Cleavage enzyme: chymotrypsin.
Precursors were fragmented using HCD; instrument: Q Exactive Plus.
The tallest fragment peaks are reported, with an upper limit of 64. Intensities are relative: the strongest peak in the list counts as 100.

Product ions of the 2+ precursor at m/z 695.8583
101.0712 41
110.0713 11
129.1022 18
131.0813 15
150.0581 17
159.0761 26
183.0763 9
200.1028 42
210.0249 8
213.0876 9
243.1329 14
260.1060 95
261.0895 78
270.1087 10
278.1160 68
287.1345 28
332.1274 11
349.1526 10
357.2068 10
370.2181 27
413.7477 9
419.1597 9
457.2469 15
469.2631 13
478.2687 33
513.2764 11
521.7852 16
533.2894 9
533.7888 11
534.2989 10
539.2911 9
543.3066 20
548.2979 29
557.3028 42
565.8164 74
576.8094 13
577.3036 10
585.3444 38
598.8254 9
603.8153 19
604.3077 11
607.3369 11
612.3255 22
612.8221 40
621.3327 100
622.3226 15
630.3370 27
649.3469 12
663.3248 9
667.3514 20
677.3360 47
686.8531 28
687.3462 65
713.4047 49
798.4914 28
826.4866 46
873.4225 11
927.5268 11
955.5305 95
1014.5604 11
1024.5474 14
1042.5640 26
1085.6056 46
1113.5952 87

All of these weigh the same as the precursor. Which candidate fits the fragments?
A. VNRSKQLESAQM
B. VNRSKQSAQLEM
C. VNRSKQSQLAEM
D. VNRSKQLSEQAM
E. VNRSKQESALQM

Answer A: VNRSKQLESAQM. b and y ions that find a matching peak: 17 for A, 7 for B, 7 for C, 12 for D and 10 for E.

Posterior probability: 0.99
Assignments:
101.0712  immonium Q
131.0813  int(SA-CO)
150.0581  y1+
159.0761  int(SA)
200.1028  int(AQ)
243.1329  int(LE)
260.1060  y2-H2O+
261.0895  y2-NH3+
278.1160  y2+
287.1345  int(SAQ)
332.1274  y3-NH3+
349.1526  y3+
357.2068  b6++
370.2181  b3+
413.7477  b7++
419.1597  y4-NH3+
457.2469  b4+
469.2631  b8-H2O++
478.2687  b8++
513.2764  b9-NH3++
521.7852  b9++
548.2979  b10-H2O++
557.3028  b10++
585.3444  b5+
612.3255  b11-H2O++
612.8221  b11-NH3++
621.3327  b11++
686.8531  p-H2O++
687.3462  p-NH3++
713.4047  b6+
798.4914  a7+
826.4866  b7+
955.5305  b8+
1014.5604  a9+
1024.5474  b9-H2O+
1042.5640  b9+
1085.6056  a10+
1113.5952  b10+